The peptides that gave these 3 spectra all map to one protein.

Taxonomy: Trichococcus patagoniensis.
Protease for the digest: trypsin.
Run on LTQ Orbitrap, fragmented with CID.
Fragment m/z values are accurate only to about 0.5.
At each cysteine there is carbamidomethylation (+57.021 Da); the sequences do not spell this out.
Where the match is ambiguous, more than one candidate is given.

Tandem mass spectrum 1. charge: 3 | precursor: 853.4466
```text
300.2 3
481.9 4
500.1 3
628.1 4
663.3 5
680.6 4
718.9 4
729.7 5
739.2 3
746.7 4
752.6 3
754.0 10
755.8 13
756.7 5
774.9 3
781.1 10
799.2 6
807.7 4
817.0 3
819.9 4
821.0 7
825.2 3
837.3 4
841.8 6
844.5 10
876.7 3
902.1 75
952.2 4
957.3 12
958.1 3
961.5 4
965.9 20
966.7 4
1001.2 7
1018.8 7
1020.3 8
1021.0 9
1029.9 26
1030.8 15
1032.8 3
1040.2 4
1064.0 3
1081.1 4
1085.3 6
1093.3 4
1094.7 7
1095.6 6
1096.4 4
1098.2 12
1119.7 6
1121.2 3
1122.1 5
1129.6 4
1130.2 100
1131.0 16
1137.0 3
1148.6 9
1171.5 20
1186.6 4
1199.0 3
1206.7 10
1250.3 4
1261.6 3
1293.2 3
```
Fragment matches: 752.6: y13²⁺; 902.1: y16²⁺; 965.9: y17²⁺; 1029.9: y19²⁺; 1094.7: y20²⁺; 1130.2: y21²⁺; 754.0: y21³⁺; 1186.6: y22²⁺; 300.2: b2; 500.1: b4; 819.9: b15²⁺; 876.7: b16²⁺; 1206.7: b22²⁺; 1129.6: y10-H2O; 844.5: y15-H2O²⁺; 957.3: y17-H2O²⁺; 1021.0: y19-H2O²⁺
Best hit: WLAEGAQPSDTVRNLLSQQGIM[Oxidation]K
Est. probability: 99%

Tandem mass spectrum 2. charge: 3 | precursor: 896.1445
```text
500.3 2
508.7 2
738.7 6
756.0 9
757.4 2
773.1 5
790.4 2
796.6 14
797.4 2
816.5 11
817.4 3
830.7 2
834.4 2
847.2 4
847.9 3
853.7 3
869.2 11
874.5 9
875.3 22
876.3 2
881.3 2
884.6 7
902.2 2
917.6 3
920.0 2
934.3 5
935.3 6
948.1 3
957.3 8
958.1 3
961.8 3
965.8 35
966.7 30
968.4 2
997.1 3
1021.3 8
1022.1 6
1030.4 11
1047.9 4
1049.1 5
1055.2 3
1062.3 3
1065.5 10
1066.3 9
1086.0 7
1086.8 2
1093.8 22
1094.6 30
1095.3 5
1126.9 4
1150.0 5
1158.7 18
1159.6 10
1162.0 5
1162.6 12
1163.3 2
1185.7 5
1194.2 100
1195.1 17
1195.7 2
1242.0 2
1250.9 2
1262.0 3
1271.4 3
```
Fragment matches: 816.5: y14²⁺; 965.8: y17²⁺; 1030.4: y18²⁺; 1065.5: y19²⁺; 1158.7: y21²⁺; 1194.2: y22²⁺; 796.6: y22³⁺; 500.3: b4; 957.3: y17-H2O²⁺; 1021.3: y18-H2O²⁺
Best hit: WLAEGAQPSDTVRNLLSQQGIM[Oxidation]KK
Est. probability: 99%

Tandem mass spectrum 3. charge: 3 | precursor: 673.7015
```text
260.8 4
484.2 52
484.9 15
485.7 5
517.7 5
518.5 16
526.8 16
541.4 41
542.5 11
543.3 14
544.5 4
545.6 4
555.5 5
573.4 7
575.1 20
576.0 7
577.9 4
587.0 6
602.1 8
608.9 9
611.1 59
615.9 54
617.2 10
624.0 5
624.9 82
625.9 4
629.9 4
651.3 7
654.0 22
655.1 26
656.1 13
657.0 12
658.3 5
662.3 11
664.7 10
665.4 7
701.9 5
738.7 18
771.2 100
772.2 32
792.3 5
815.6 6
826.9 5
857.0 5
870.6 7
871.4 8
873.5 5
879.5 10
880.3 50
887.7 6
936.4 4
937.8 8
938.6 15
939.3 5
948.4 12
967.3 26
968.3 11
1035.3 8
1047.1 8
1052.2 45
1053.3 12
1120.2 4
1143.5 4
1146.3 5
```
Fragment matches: 543.3: y5; 771.2: y7; 967.3: y9; 484.2: y9²⁺; 541.4: y10²⁺; 701.9: y13²⁺; 815.6: y15²⁺; 880.3: y16²⁺; 936.4: y17²⁺; 617.2: b5; 938.6: b8; 526.8: b9²⁺; 575.1: b10²⁺; 738.7: b13²⁺; 655.1: y6-NH3; 615.9: b11-H2O²⁺; 624.9: b11²⁺ or y17³⁺; 656.1: y6-NH3 iso1; 772.2: y7 iso1; 968.3: y9 iso1
Best hit: FIEKVGTYNPVVEPAEVK
Est. probability: 99%

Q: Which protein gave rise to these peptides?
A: Small ribosomal subunit protein bS16 (rpsP, A0A2T5IAE5).

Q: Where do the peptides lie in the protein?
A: FIEKVGTYNPVVEPAEVK (33-50), WLAEGAQPSDTVRNLLSQQGIMK (59-81), WLAEGAQPSDTVRNLLSQQGIMKK (59-82).

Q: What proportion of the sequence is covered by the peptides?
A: Sequence coverage is 47% (42 of 90 residues).